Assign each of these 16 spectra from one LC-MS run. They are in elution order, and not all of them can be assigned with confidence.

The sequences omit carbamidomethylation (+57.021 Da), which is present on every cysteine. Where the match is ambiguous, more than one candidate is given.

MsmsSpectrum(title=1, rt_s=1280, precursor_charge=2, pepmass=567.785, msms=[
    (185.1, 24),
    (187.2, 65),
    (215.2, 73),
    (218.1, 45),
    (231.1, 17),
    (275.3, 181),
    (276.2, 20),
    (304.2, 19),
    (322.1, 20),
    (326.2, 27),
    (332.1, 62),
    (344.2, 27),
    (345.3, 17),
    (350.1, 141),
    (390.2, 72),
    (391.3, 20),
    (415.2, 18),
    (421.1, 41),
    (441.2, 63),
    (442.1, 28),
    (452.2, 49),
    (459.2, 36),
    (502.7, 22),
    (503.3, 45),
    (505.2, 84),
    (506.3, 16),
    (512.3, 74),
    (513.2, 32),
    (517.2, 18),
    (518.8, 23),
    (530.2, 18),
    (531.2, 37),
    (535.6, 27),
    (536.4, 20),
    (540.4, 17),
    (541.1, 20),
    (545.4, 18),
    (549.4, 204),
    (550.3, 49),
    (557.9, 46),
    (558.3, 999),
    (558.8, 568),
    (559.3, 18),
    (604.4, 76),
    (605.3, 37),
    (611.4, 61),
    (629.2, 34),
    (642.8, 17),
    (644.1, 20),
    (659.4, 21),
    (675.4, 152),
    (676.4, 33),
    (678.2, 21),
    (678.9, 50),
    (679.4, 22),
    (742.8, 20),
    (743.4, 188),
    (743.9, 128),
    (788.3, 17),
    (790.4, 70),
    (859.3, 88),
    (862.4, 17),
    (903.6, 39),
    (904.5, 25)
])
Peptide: ETLDAVDDKK picked at isotope +1
Confidence in the match: 99%
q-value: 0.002; Protein's organism: Prymnesium parvum; Order not shown by the fragments: none
Assigned peaks: b2 231.1; y2 275.3; b3-H2O 326.2; b3 344.2; y3 390.2; y3 iso1 391.3; b4-H2O 441.2; b4 459.2; y9²⁺ 502.7; y4 505.2; y4 iso1 506.3; b5-H2O 512.3; b5-H2O iso1 513.2; b5 530.2; precursor-H2O²⁺ 558.3; y5 604.4; y5 iso1 605.3; b6-H2O 611.4; y6 675.4; y6 iso1 676.4; y7 790.4; b8 859.3; y8 903.6; y8 iso1 904.5

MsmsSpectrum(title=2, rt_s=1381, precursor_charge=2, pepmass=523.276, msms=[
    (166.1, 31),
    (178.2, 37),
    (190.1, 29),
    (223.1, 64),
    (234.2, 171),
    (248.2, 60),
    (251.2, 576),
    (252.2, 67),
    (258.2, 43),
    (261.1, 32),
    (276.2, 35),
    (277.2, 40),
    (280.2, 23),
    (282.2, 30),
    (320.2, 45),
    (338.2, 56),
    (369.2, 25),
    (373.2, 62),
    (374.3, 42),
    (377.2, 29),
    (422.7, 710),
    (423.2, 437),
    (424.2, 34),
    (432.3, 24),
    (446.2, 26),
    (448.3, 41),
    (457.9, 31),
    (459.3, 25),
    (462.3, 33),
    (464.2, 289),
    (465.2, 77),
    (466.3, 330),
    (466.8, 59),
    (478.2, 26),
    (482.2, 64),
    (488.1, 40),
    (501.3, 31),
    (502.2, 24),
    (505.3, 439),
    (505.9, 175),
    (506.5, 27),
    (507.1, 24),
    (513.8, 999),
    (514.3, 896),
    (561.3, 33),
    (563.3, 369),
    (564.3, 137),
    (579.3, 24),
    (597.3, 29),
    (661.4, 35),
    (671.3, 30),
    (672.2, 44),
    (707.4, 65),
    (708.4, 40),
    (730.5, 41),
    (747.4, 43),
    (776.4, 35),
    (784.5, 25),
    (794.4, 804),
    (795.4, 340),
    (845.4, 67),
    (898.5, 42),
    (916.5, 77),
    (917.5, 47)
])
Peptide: LHSQMSLTK picked at isotope +1
Confidence in the match: 99%
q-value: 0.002; Protein's organism: Prymnesium parvum; Order not shown by the fragments: L1-H2, S6-L7
Assigned peaks: a2 223.1; y2 248.2; b2 251.2; b3-H2O 320.2; b3 338.2; b4 466.3; precursor-H2O²⁺ 513.8; y5-H2O 561.3; b5 597.3; y6 707.4; y7-H2O 776.4; y7 794.4; y7 iso1 795.4; b8 898.5

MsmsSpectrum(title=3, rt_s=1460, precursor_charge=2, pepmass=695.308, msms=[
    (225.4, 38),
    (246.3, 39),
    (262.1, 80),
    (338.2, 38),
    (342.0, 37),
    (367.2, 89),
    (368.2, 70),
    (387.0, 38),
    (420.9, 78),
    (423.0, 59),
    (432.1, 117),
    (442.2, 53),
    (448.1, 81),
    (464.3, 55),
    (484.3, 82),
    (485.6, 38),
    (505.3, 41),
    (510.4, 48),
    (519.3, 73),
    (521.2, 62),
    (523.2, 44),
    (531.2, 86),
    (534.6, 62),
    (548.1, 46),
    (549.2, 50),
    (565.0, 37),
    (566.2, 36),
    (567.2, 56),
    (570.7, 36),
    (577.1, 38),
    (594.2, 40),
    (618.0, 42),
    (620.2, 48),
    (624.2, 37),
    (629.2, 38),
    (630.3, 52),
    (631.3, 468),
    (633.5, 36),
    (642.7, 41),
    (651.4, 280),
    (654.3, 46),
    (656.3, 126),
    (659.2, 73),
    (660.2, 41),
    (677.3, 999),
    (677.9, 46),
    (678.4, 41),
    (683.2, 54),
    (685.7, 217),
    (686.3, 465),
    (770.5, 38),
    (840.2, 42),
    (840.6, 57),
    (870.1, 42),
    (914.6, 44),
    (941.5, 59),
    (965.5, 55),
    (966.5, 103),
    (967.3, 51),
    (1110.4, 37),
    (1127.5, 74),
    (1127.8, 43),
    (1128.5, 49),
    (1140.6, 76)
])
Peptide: GTECTAIHAADSR picked at isotope +1
Confidence in the match: 90%
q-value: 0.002; Protein's organism: Prymnesium parvum; Order not shown by the fragments: G1-C4, A9-D11, S12-R13
Assigned peaks: y2 262.1; b4 448.1; y5 519.3; a5 521.2; b5-H2O 531.2; b5 549.2; b6 620.2; y6 656.3; precursor-H2O²⁺ 686.3; y8 840.6; b11 1127.5

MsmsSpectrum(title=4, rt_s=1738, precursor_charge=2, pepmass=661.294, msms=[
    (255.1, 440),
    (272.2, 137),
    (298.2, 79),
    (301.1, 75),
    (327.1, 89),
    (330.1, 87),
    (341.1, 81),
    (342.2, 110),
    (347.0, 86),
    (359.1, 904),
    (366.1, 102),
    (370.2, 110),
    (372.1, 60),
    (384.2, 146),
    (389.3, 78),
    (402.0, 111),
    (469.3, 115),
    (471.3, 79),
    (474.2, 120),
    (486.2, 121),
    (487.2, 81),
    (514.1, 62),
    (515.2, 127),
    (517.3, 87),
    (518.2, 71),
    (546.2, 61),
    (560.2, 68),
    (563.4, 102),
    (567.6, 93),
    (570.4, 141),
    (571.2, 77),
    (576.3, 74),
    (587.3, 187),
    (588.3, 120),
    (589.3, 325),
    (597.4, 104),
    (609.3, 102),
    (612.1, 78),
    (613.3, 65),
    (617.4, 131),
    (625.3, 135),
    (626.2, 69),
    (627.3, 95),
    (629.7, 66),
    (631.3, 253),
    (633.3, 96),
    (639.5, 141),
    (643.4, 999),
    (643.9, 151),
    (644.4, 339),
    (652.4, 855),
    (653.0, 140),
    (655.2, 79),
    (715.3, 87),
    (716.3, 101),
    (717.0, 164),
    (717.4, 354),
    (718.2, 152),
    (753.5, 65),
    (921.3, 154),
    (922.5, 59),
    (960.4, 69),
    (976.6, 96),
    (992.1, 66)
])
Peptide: GNGTAGFGAN(+0.98)GANGR
Confidence in the match: 55%
Assigned peaks: b4 330.1; y8²⁺ 359.1; b5-NH3 384.2; y5 474.2; b7-H2O 587.3; y6 589.3; precursor-H2O²⁺ 652.4; b9-H2O 715.3; b9-NH3 716.3; y8 717.4; y8 iso1 718.2; y10 921.3; b12 976.6

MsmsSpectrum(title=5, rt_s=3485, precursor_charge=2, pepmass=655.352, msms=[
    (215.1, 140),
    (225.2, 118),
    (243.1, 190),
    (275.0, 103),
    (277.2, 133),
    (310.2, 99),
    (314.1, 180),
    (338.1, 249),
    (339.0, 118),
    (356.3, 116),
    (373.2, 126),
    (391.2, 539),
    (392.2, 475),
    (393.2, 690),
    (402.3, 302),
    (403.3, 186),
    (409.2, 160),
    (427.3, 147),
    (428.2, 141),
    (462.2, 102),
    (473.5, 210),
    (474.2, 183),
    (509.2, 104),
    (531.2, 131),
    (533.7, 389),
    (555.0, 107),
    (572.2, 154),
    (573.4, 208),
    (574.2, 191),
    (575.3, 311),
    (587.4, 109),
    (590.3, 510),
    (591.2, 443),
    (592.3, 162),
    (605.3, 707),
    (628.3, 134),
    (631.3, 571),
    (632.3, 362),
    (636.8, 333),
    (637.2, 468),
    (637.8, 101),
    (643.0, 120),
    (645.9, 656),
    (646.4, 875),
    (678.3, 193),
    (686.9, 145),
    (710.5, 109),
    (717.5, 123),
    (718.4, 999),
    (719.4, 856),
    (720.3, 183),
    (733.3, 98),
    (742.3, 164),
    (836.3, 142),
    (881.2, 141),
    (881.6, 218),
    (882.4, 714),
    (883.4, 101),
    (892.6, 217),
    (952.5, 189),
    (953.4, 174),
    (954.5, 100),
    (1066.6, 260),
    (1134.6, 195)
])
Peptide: EIIAYSGTAQVR picked at isotope +2
Confidence in the match: 98%
Protein's organism: Prymnesium parvum; Order not shown by the fragments: E1-I2, G7-T8, Q10-R12
Assigned peaks: a2 215.1; b2-H2O 225.2; b2 243.1; b3 356.3; y3 402.3; b4-H2O 409.2; b4 427.3; y4 473.5; y10²⁺ 533.7; b5 590.3; y6 631.3; y7 718.4; y8 881.6; y9 952.5

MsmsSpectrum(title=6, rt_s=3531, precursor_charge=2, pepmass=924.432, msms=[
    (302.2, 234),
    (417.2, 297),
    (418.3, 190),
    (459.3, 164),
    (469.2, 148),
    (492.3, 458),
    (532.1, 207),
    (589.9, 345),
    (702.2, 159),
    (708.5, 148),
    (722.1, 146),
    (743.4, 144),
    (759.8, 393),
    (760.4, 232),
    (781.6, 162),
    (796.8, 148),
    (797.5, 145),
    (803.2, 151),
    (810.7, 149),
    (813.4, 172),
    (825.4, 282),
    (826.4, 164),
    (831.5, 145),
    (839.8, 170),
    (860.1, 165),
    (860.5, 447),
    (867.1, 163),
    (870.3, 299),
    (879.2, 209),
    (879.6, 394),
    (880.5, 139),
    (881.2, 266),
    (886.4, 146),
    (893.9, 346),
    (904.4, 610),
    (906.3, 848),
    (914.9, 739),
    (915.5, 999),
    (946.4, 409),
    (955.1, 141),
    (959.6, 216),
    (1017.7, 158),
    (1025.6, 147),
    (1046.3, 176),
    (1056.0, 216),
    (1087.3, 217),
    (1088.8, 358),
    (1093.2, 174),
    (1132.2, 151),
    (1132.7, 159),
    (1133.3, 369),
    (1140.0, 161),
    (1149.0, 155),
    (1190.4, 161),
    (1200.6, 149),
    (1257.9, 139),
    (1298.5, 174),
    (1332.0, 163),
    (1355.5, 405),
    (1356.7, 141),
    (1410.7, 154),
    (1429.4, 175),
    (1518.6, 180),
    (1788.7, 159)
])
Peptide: EVTADEQDKAVEDLER picked at isotope +1
Confidence in the match: 70%
Assigned peaks: a3 302.2; y3 417.2; y4 532.1; y6-NH3 743.4; y13²⁺ 759.8; y6 760.4; y7-H2O 813.4; y7 831.5; b8-H2O 870.3; precursor-H2O²⁺ 914.9; y8 959.6; b10 1087.3; b12-NH3 1298.5

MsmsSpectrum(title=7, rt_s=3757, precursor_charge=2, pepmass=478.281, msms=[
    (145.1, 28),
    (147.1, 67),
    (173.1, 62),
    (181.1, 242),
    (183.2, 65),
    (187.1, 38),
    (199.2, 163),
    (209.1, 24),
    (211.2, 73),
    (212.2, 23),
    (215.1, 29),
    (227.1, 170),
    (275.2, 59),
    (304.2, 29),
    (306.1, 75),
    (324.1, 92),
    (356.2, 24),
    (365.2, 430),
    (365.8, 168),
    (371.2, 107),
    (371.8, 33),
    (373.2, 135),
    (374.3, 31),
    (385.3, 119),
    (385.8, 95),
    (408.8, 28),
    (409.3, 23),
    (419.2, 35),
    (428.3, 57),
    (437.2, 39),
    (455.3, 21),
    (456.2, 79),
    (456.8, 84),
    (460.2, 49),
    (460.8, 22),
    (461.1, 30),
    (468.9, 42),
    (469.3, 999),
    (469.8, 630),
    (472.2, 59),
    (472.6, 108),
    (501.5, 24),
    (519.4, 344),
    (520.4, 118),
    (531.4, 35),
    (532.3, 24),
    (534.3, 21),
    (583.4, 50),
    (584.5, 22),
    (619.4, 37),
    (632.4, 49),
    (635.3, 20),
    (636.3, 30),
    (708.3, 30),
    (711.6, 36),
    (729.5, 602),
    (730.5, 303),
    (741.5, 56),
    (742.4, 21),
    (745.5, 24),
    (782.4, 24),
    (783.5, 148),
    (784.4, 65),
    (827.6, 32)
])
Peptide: (+27.99)-PTPLPFKK
Confidence in the match: 85%
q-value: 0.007; Protein's organism: Prymnesium parvum; Order not shown by the fragments: P1-T2
Assigned peaks: y1 147.1; a2 199.2; b2-H2O 209.1; b2 227.1; y2 275.2; b3-H2O 306.1; b3 324.1; y6²⁺ 365.2; b4-H2O 419.2; b4 437.2; precursor-H2O²⁺ 469.3; y4 519.4; y4 iso1 520.4; b5 534.3; y5 632.4; y6 729.5; y6 iso1 730.5

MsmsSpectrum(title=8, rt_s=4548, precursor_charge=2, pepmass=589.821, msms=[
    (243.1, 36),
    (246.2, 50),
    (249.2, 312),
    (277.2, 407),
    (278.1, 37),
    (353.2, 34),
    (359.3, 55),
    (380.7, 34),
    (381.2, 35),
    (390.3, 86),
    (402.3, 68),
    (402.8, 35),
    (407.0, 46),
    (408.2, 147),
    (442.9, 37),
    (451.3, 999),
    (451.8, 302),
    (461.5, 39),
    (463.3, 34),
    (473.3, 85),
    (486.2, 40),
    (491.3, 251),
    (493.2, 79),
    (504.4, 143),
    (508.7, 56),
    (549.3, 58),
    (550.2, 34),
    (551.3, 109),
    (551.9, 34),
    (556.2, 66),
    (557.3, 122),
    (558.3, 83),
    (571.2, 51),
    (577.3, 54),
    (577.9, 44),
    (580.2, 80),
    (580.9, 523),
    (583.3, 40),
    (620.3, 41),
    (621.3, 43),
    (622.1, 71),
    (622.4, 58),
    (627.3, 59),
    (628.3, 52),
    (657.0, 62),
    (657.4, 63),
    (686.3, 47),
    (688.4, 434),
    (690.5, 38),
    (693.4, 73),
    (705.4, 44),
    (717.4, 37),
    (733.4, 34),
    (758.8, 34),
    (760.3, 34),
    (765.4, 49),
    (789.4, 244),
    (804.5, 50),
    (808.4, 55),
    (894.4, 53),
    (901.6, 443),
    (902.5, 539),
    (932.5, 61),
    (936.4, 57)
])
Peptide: YIPVLMSQAR picked at isotope +1
Confidence in the match: 95%
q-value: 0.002; Protein's organism: Prymnesium parvum; Order not shown by the fragments: Y1-I2, P3-V4, L5-M6, S7-Q8, A9-R10
Assigned peaks: y2 246.2; a2 249.2; b2 277.2; y8²⁺ 451.3; b4 473.3; precursor-H2O²⁺ 580.2; y6 705.4; b6 717.4; y8 901.6; b8 932.5

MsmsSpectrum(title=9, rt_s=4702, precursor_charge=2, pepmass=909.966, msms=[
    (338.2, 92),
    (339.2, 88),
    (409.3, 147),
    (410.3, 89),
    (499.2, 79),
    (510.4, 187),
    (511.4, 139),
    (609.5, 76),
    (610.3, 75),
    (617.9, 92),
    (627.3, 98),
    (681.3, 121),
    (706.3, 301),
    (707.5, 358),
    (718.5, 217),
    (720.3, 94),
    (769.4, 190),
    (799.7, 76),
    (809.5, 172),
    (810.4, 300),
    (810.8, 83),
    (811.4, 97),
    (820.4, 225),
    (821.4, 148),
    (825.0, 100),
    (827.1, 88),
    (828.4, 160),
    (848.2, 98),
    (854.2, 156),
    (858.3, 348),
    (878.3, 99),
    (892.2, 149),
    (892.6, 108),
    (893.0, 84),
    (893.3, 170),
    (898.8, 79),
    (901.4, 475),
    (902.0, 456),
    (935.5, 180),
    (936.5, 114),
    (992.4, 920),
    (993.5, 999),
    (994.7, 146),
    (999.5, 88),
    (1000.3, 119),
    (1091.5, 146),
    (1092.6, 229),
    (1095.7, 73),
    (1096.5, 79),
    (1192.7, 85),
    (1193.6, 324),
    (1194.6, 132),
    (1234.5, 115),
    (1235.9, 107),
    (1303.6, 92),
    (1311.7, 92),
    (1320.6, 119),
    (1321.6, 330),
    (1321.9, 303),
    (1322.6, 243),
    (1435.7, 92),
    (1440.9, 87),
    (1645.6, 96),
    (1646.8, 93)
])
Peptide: LGGSAIQTVGDNPVTAYR
Confidence in the match: 99%
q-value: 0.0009; Protein's organism: Prymnesium parvum; Order not shown by the fragments: L1-G2, G3-I6, P13-V14, Y17-R18
Assigned peaks: y2 338.2; y3 409.3; b6 499.2; y4 510.4; b7 627.3; y6 706.3; b9-H2O 809.5; b9-NH3 810.4; y7 820.4; y7 iso1 821.4; y16²⁺ 825.0; y8 935.5; y8 iso1 936.5; y9 992.4; b11 999.5; y10 1091.5; b12-H2O 1095.7; b12-NH3 1096.5; b13-NH3 1193.6; b13-NH3 iso1 1194.6; y12-NH3 1303.6; y12 1320.6

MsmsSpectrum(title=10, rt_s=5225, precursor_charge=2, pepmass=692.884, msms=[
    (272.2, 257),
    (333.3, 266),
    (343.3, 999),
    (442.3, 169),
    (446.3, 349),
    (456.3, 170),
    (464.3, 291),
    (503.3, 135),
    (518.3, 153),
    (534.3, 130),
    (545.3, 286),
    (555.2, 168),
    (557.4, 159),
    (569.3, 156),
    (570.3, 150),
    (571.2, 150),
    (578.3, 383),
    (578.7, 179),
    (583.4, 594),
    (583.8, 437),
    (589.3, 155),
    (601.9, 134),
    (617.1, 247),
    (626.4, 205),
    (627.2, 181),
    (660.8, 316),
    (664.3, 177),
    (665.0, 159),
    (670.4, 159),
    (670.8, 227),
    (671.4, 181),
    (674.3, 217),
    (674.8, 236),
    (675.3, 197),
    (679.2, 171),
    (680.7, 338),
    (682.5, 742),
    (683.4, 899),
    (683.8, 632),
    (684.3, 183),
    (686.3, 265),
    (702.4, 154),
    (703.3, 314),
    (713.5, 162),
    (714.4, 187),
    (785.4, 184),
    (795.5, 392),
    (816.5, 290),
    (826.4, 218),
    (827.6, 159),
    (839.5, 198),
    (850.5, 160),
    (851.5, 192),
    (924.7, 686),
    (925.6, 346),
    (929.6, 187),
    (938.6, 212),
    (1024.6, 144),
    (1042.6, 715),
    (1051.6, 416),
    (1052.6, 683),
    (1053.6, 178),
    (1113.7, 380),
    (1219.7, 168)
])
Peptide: SMLQELHVLSVK picked at isotope +1
Confidence in the match: 99%
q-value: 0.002; Protein's organism: Prymnesium parvum; Order not shown by the fragments: S1-M2, S10-K12
Assigned peaks: y3 333.3; b4-H2O 442.3; y4 446.3; y5 545.3; y10²⁺ 583.4; b5 589.3; y6 682.5; precursor-H2O²⁺ 683.4; b6 702.4; y7 795.5; b7 839.5; y8 924.7; y8 iso1 925.6; b8 938.6; b9 1051.6; y9 1052.6; y9 iso1 1053.6; b11-H2O 1219.7

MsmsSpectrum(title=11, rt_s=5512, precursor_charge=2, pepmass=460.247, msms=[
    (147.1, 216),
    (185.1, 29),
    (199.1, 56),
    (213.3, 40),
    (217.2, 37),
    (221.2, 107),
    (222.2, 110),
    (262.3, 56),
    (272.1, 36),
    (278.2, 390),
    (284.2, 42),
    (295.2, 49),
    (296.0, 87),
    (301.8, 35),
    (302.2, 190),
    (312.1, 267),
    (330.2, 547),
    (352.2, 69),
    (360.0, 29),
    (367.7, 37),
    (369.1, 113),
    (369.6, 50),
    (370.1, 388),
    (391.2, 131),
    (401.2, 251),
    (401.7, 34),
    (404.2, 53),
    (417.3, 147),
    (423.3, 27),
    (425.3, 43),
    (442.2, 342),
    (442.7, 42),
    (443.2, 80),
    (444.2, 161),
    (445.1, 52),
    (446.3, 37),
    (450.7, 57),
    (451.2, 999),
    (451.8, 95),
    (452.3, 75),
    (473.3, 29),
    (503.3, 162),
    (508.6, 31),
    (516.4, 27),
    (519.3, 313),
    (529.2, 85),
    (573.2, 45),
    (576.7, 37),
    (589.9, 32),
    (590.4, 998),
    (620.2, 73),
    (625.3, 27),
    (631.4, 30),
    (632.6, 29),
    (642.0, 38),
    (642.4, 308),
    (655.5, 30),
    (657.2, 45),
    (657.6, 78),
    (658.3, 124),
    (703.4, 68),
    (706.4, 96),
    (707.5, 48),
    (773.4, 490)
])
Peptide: (+27.99)-STIAQLMK
Confidence in the match: 90%
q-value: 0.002; Protein's organism: Prymnesium parvum; Order not shown by the fragments: S1-T2
Assigned peaks: y1 147.1; b2-H2O 199.1; b2 217.2; y2 278.2; a3 302.2; b3-H2O 312.1; b3 330.2; y6²⁺ 352.2; y3 391.2; b4 401.2; precursor-H2O²⁺ 451.2; y4 519.3; b5 529.2; y5 590.4; b6-NH3 625.3; b6 642.4; y6 703.4; b7 773.4

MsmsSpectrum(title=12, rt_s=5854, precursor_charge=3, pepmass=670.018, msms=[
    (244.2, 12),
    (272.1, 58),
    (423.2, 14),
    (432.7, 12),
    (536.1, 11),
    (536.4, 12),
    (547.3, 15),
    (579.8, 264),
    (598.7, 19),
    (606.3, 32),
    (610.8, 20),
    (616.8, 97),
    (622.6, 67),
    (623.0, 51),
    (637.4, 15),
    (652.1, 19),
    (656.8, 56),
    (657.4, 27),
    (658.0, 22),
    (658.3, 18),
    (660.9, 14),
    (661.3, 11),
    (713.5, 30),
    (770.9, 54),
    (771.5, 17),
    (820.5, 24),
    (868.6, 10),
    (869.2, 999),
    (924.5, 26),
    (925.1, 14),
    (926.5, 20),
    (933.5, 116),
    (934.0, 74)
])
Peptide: AAEPVDLTSFLANHAGVAPK
Confidence in the match: 90%
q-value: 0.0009; Protein's organism: Prymnesium parvum; Order not shown by the fragments: L7-T8, S9-K20
Assigned peaks: b3 272.1; y17³⁺ 579.8; y12²⁺ 606.3; y18-H2O³⁺ 616.8; y14²⁺ 713.5; y15²⁺ 770.9; y16²⁺ 820.5; y17²⁺ 869.2; y18-H2O²⁺ 924.5; y18²⁺ 933.5

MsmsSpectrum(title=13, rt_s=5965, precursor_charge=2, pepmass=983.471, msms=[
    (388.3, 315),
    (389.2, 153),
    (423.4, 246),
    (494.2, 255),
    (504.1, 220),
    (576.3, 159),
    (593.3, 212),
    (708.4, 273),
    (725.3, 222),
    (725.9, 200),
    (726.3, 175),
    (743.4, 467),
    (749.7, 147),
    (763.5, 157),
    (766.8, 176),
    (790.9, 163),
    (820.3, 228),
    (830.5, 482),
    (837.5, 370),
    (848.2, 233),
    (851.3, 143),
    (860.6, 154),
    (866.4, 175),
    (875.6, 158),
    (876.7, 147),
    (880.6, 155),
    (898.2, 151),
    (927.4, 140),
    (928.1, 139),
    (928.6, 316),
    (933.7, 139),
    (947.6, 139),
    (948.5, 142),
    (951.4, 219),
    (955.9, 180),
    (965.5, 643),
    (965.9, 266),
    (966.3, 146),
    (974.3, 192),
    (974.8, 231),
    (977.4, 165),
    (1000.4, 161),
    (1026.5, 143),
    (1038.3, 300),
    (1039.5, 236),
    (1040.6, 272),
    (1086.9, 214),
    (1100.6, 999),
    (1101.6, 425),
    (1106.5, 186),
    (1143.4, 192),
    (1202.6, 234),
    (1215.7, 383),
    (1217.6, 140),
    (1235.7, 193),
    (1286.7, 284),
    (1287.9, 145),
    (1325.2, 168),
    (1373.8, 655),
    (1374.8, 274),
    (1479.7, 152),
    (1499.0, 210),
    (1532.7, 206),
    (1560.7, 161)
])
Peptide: SGVYWSWN(+0.98)GNAQQVGALK
Confidence in the match: 80%
Assigned peaks: y4 388.3; b5 593.3; y7-H2O 725.3; y7 743.4; b7 866.4; y9 928.6; precursor-H2O²⁺ 974.8; b9 1038.3; y11 1100.6; y11 iso1 1101.6; y12 1286.7; y12 iso1 1287.9; y13 1373.8; y13 iso1 1374.8; b13 1479.7; b14-H2O 1560.7

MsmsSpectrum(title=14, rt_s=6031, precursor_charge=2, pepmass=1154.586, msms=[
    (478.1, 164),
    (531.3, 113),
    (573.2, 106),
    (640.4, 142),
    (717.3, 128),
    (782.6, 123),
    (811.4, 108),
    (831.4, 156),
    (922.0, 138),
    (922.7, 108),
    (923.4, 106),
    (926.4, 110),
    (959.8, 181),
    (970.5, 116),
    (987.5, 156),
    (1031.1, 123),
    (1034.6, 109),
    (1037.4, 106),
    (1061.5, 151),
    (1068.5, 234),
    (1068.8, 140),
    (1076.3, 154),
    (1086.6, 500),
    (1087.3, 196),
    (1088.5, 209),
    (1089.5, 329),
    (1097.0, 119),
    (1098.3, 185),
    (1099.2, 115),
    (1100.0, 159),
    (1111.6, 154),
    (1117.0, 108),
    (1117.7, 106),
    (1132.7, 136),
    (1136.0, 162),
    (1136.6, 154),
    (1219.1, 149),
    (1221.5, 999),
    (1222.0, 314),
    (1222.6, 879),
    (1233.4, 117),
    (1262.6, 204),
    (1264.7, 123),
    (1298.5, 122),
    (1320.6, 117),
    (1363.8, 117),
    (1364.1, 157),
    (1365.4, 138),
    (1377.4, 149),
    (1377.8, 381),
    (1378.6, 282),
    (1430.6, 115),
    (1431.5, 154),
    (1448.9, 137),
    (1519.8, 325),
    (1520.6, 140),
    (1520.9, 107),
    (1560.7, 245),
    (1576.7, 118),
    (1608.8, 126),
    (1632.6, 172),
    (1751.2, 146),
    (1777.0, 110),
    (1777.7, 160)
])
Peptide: FVAAGTQIAAGVPFM(+15.99)IGEPEGTK picked at isotope +1
Confidence in the match: 90%
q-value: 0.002; Protein's organism: Prymnesium parvum; Order not shown by the fragments: F1-V2, A3-I8, P13-I16, G17-E18, P19-K23
Assigned peaks: y5 531.3; y7 717.3; a9 831.4; b11-NH3 970.5; b11 987.5; y21²⁺ 1031.1; b12-H2O 1068.5; b12 1086.6; y11 1221.5; y12 1320.6; y13 1377.8; y13 iso1 1378.6; y14-H2O 1430.6; y14 1448.9; y15 1519.8; b18 1777.0

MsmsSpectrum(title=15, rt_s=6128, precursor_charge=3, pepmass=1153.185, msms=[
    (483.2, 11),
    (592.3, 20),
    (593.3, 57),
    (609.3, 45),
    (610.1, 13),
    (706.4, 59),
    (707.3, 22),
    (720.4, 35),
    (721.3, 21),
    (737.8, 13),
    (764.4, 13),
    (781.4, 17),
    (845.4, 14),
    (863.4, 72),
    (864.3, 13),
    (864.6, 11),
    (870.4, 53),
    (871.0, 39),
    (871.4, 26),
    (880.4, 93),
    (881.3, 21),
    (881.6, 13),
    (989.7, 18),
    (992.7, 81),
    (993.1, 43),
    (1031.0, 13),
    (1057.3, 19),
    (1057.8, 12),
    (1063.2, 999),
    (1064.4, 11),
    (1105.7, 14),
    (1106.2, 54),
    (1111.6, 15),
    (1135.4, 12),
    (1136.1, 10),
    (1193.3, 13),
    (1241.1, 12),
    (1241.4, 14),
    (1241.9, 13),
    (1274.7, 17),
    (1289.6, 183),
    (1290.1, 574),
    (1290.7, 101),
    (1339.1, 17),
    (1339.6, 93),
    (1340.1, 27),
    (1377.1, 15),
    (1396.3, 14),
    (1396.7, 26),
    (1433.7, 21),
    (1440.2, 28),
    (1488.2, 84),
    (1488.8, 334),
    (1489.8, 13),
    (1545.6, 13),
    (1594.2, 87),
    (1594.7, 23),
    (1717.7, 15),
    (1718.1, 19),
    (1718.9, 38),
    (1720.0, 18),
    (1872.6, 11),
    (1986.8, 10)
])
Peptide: AAEPNPSNVPCVDEICDDAEPVKEDIPWYK
Confidence in the match: 90%
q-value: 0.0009; Protein's organism: Prymnesium parvum; Order not shown by the fragments: P4-N5, P6-N8, P10-D25, P27-K30
Assigned peaks: y4 593.3; y5 706.4; y5 iso1 707.3; b9-NH3 863.4; b9-NH3 iso1 864.3; b9 880.4; b9 iso1 881.3; b18²⁺ or y25³⁺ 992.7; y27³⁺ 1063.2; y28³⁺ 1106.2; y21²⁺ 1289.6; y22²⁺ 1339.6; y25²⁺ 1488.2; y27²⁺ 1594.2

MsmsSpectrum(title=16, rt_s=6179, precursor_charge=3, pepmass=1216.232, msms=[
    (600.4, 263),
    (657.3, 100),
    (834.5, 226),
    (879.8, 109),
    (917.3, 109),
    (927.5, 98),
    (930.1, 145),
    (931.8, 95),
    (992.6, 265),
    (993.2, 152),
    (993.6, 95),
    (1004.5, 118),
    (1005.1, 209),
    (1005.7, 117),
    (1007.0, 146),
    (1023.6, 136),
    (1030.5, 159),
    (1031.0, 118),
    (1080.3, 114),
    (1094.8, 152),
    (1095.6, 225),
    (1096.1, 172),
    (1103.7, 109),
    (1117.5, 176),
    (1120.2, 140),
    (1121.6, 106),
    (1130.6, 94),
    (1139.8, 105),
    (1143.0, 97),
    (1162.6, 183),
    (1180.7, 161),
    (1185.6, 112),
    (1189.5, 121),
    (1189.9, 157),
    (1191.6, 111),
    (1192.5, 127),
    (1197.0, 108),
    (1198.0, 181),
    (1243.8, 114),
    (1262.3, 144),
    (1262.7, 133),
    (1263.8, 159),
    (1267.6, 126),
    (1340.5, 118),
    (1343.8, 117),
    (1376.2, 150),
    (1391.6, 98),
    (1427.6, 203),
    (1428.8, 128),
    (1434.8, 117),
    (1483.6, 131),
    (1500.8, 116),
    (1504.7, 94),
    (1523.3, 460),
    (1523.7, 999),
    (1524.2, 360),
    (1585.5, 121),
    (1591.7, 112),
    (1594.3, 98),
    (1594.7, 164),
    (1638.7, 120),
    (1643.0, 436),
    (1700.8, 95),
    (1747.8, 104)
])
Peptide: SSADPAAPVVEFTSDSADKLASASCSTPYVASDAAAK picked at isotope +2
Confidence in the match: 90%
Protein's organism: Prymnesium parvum; Order not shown by the fragments: S1-A3, P8-A17, K19-A21, S22-A23, S26-T27, P28-K37
Assigned peaks: b7 600.4; y10 992.6; y20²⁺ 1007.0; b21²⁺ 1030.5; y12-H2O 1162.6; y12 1180.7; y13 1340.5; y14 1427.6; y14 iso1 1428.8; y30²⁺ 1523.3; y32²⁺ 1594.7; y33²⁺ 1643.0; y34²⁺ 1700.8; b18 1747.8

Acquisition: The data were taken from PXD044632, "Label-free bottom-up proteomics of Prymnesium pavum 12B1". The sample material stems from Prymnesium parvum. enzyme=trypsin. Instrument = Orbitrap Fusion; fragmentation = CID. Fragment m/z values are accurate only to about 0.5.